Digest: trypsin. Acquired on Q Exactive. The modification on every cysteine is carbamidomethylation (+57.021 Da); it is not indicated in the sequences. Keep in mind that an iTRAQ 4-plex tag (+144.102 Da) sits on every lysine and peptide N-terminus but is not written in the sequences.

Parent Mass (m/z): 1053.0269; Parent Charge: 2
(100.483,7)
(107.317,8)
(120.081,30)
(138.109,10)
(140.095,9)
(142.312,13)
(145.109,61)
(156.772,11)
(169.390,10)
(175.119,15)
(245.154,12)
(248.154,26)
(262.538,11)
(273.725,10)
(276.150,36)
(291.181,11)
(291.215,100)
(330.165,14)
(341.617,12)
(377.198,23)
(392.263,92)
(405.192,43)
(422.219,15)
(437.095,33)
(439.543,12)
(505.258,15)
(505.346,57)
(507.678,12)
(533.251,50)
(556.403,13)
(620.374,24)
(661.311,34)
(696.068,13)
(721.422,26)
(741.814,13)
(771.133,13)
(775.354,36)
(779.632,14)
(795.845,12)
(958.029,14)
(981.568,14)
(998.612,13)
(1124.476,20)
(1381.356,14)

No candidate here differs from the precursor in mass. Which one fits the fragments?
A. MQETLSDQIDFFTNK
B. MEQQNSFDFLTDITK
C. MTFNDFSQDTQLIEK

B, namely MEQQNSFDFLTDITK. In terms of matched b and y ions, the counts are 3 for A, 12 for B and 3 for C.

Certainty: confident, 99%
Peak assignments: immonium F = 120.081, tag ion = 145.109, a1 = 248.154, b1 = 276.150, y1 = 291.215, int. LTD = 330.165, a2 = 377.198, y2 = 392.263, b2 = 405.192, a3 = 505.258, y3 = 505.346, b3 = 533.251, y4 = 620.374, b4 = 661.311, y5 = 721.422, b5 = 775.354, y7 = 981.568, b8 = 1124.476